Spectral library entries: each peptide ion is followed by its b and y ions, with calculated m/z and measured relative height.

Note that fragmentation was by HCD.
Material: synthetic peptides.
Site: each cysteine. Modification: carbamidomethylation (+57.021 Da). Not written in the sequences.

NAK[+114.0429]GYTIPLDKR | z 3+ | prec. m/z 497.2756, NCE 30
152.111	1	y2²⁺
175.119	6	y1
186.087	4	b2
303.214	29	y2
314.692	58	y5²⁺
375.182	2	b6²⁺
418.241	8	y3
428.225	6	b3
485.247	1	b4
531.325	9	y4
531.801	8	y9²⁺
628.378	100	y5
648.310	3	b5
652.870	7	y10²⁺
688.388	3	y11²⁺
741.462	3	y6
749.358	17	b6
842.509	3	y7
862.442	3	b7
1062.594	1	y9

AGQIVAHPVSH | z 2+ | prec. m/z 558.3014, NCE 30
129.066	17	b2
156.077	33	y1
243.109	26	y2
257.124	100	b3
342.177	5	y3
370.208	31	b4
373.701	5	y7²⁺
430.243	15	y8²⁺
439.230	72	y4
469.277	9	b5
494.272	7	y9²⁺
522.783	25	y10²⁺
540.314	9	b6
576.289	31	y5
647.326	65	y6
677.373	21	b7
746.394	94	y7
859.478	40	y8
873.494	9	b9
960.526	10	b10

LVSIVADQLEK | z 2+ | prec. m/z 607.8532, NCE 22
147.113	7	y1
213.160	100	b2
276.155	5	y2
300.192	29	b3
389.239	3	y3
401.719	4	y7²⁺
413.276	17	b4
458.261	1	y8²⁺
501.777	13	y9²⁺
512.344	11	b5
517.298	4	y4
551.311	3	y10²⁺
583.381	3	b6
632.325	14	y5
703.362	41	y6
802.430	52	y7
915.515	11	y8
1002.547	95	y9
1068.594	2	b10
1101.615	3	y10

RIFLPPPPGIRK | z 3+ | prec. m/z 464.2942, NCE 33
147.113	3	y1
265.676	1	b4²⁺
314.202	6	b5²⁺
334.216	4	y6²⁺
382.742	3	y7²⁺
417.261	13	b3
431.269	2	y8²⁺
473.319	2	y4
530.345	100	b4
570.372	35	y5
627.398	2	b5
667.425	32	y6
764.478	14	y7
861.531	1	y8

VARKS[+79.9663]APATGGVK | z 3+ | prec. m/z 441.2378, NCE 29
147.113	29	y1
171.113	4	b2
303.203	6	y3
311.657	6	b5²⁺
315.184	100	y7²⁺
327.214	6	b3
360.224	19	y4
455.309	58	b4
461.272	52	y5
532.309	43	y6
538.766	8	b11²⁺
576.300	7	y11²⁺
611.819	29	y12²⁺
629.362	73	y7
700.399	12	y8

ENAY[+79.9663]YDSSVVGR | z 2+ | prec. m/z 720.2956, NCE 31
175.119	10	y1
232.140	41	y2
244.093	18	b2
315.130	9	b3
331.209	28	y3
430.277	12	y4
517.309	21	y5
558.160	6	b4
598.753	6	y10²⁺
604.341	56	y6
719.368	58	y7
882.432	100	y8
1125.461	42	y9
1196.498	27	y10

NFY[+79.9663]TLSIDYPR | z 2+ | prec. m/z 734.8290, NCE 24
175.119	3	y1
262.119	46	b2
272.172	43	y2
435.235	38	y3
505.148	34	b3
550.262	63	y4
606.196	26	b4
663.346	38	y5
677.808	40	y10²⁺
719.280	16	b5
750.378	95	y6
806.312	10	b6
863.462	40	y7
964.510	65	y8
1034.423	12	b8
1197.486	8	b9
1207.539	100	y9

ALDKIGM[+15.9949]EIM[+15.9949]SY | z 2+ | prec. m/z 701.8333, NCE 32
182.081	71	y1
185.128	43	b2
269.113	100	y2
300.155	17	b3
373.199	2	b7²⁺
416.149	45	y3
428.250	20	b4
437.721	16	b8²⁺
494.263	3	b9²⁺
529.233	5	y4
541.334	51	b5
567.780	4	b10²⁺
598.356	18	b6
745.391	17	b7
862.332	2	y7
874.434	74	b8
987.518	38	b9
1103.511	5	y9
1134.553	10	b10
1218.538	7	y10

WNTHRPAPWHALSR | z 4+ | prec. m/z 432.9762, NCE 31
175.119	17	y1
262.151	17	y2
292.169	28	y5²⁺
301.130	3	b2
375.235	46	y3
385.209	1	y6²⁺
397.556	3	y10³⁺
433.735	25	y7²⁺
443.243	10	y11³⁺
446.272	100	y4
469.254	5	y8²⁺
476.925	16	y12³⁺
480.744	5	b8²⁺
514.939	26	y13³⁺
517.780	7	y9²⁺
518.929	5	b13³⁺
539.236	2	b4
583.331	34	y5
595.831	6	y10²⁺
664.360	15	y11²⁺
769.410	8	y6
866.463	7	y7
960.480	6	b8

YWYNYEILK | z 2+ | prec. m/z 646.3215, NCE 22
147.113	6	y1
260.197	3	y2
350.150	56	b2
373.281	3	y3
502.324	3	y4
513.213	4	b3
564.790	8	y8²⁺
665.387	6	y5
779.430	18	y6
942.493	100	y7
1128.572	7	y8
1145.530	1	b8

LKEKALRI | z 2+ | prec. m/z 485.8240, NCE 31
242.186	12	b2
288.203	3	y2
365.235	2	y6²⁺
371.229	9	b3
401.287	4	y3
420.277	5	b7²⁺
429.282	76	y7²⁺
472.324	18	y4
600.419	33	y5
729.462	100	y6
857.557	10	y7

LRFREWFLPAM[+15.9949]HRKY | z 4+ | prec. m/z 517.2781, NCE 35
182.081	12	y1
270.192	2	b2
287.185	5	b4²⁺
302.172	14	y4²⁺
310.176	3	y2
351.706	6	b5²⁺
375.689	3	y5²⁺
444.746	8	b6²⁺
459.734	12	y7²⁺
466.277	12	y3
516.276	3	y8²⁺
518.280	72	b7²⁺
574.822	100	b8²⁺
586.312	6	b13³⁺
589.811	2	y9²⁺
603.336	33	y4
623.348	8	b9²⁺
629.010	5	b14³⁺
658.867	42	b10²⁺
732.384	5	b11²⁺
750.372	8	y5
821.409	3	y6
918.461	3	y7

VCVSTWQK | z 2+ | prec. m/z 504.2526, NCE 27
147.113	5	y1
260.106	58	b2
275.171	6	y2
359.175	7	b3
446.207	3	b4
454.718	23	y7²⁺
461.251	6	y3
562.298	8	y4
649.330	55	y5
748.399	100	y6
908.429	35	y7

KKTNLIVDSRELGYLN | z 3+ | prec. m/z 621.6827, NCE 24
129.102	1	b2²⁺
133.061	47	y1
246.145	16	y2
349.732	3	b6²⁺
399.266	1	b7²⁺
409.208	2	y3
456.779	2	b8²⁺
466.230	2	y4
578.346	1	b10²⁺
585.372	2	b5
642.867	2	b11²⁺
698.456	2	b6
699.409	13	b12²⁺
727.920	21	b13²⁺
809.452	85	b14²⁺
865.994	100	b15²⁺
912.551	2	b8
1066.516	2	y9
1165.585	2	y10